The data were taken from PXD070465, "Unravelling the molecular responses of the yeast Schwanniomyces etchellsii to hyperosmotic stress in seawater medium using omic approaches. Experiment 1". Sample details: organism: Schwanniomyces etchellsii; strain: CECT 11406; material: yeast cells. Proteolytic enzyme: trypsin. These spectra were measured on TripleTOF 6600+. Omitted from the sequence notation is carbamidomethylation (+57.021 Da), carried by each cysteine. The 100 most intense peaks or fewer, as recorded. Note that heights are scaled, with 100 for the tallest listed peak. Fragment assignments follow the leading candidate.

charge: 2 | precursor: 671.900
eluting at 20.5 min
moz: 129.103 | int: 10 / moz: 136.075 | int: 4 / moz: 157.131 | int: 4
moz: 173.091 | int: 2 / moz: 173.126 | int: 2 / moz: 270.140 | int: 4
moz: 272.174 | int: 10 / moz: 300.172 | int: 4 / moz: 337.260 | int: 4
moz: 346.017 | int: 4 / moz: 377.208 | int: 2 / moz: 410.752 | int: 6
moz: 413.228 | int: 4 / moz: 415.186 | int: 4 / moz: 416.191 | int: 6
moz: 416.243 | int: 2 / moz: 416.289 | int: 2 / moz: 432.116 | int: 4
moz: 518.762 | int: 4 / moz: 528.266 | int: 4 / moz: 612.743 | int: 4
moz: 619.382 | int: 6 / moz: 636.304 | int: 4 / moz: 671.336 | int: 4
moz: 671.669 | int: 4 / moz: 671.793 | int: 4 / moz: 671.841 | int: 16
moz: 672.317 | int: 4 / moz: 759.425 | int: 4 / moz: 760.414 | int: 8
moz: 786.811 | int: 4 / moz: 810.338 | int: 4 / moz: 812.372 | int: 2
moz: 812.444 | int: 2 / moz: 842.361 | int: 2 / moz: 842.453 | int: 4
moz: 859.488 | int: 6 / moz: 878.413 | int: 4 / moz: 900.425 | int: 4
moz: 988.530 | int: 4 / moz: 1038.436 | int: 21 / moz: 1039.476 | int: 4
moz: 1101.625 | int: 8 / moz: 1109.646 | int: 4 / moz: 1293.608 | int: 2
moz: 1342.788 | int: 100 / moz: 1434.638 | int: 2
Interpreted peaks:
mz,ion
760.414,y7
859.488,y8 +V
988.530,y9 +E
1101.625,y10 +L
1109.646,b10
129.103,y1-H2O
842.453,y8-NH3
337.260,b3-H2O
1342.788,prec
Match: KLLEVAVDQLSK
Confidence in the match: 0.90
Modifications: none | Explained intensity: 46% | Cleavages seen: 5 of 11 | Residues the ladder does not order: K1-L2, A6-L10, S11-K12